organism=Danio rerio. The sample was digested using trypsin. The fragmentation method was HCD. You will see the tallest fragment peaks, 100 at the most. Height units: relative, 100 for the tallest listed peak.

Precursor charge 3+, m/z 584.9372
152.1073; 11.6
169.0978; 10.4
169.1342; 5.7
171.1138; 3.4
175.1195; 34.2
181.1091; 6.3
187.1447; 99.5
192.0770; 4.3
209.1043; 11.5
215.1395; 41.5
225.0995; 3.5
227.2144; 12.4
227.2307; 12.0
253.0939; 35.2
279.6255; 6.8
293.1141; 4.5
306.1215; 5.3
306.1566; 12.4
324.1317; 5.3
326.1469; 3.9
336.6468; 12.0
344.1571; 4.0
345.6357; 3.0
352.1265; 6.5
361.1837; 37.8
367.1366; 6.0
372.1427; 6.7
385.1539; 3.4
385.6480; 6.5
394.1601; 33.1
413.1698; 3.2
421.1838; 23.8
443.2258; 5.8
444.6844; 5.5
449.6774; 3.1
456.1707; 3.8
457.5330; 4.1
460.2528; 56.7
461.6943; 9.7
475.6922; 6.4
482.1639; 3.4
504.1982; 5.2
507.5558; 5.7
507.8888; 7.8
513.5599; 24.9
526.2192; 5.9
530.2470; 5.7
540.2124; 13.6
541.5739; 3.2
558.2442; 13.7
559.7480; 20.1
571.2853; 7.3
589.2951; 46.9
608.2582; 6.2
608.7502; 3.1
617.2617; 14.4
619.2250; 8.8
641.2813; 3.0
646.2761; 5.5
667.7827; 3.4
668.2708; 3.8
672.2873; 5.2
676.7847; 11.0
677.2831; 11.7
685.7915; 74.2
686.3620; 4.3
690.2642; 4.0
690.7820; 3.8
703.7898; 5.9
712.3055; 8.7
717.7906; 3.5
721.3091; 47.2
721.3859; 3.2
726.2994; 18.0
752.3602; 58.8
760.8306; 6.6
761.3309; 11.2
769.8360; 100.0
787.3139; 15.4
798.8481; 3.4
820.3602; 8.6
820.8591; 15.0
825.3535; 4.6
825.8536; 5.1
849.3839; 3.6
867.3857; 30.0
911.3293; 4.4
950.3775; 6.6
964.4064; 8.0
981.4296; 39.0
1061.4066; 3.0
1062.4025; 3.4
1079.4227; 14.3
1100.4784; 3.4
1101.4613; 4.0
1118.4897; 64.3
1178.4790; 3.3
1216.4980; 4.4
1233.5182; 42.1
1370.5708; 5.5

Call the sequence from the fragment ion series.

The 3+ precursor ion, m/z 584.9372, has neutral mass 1751.790 Da.

y ladder, read from the C-terminal end, beginning with water plus a proton (19.018):
y1 175.1195: +156.1017 = R
y(n) 361.1837: +186.0642 = maybe W, or A + D, or E + G; order not shown
y(n) 460.2528: +99.0691 = V
y(n) 589.2951: +129.0423 = E
y(n) 752.3602: +163.0651 = Y
y(n) 867.3857: +115.0255 = D
y(n) 981.4296: +114.0439 = N
y(n) 1118.4897: +137.0601 = H
y(n) 1233.5182: +115.0285 = D
y(n) 1370.5708: +137.0526 = H
Last y ion to MH+: 382.23 = an unresolved gap

What the steps support is [gap 382.23]HDHNDYEV[gap 186.0642]R; they leave the rest open.

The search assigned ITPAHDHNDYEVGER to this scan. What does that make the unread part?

The gap of 382.23 is ITPA, calculated 382.222.
The gap of 186.0642 is GE, calculated 186.064.
Calculated mass 1751.786 Da; observed 1751.790 Da.

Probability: 99%
Peak annotations: y13++ at 769.8360; a2+ at 187.1447; y11++ at 685.7915; y9+ at 1118.4897; y6+ at 752.3602; y4+ at 460.2528; y12++ at 721.3091; y5+ at 589.2951; y10+ at 1233.5182; b2+ at 215.1395; y8+ at 981.4296; y3+ at 361.1837; internal HD at 253.0939; y1+ at 175.1195; y7+ at 867.3857; y13+++ at 513.5599; internal PAHD at 421.1838; y9++ at 559.7480; y14++ isotope at 820.8591; y10++ at 617.2617; internal PAHDH at 558.2442; internal PAH at 306.1566; y11-NH3++ at 677.2831; internal AH at 209.1043; y13-H2O++ isotope at 761.3309; y11-H2O++ at 676.7847; internal PA at 169.0978; y12-H2O++ at 712.3055; y14++ at 820.3602; y8-NH3+ at 964.4064; y5-H2O+ at 571.2853; y13-H2O++ at 760.8306; internal AH-CO at 181.1091; y10-H2O++ at 608.2582; internal DHN at 367.1366; y4-NH3+ at 443.2258; y11+ at 1370.5708; internal AHD at 324.1317; internal HDHN at 504.1982; internal PAHDHN at 672.2873; internal YE at 293.1141; y10-NH3+ at 1216.4980; y3-NH3+ at 344.1571; y9-NH3+ at 1101.4613; y7-H2O+ at 849.3839; internal HD-CO at 225.0995; y9-H2O+ at 1100.4784; internal DHND at 482.1639; y10-NH3++ at 608.7502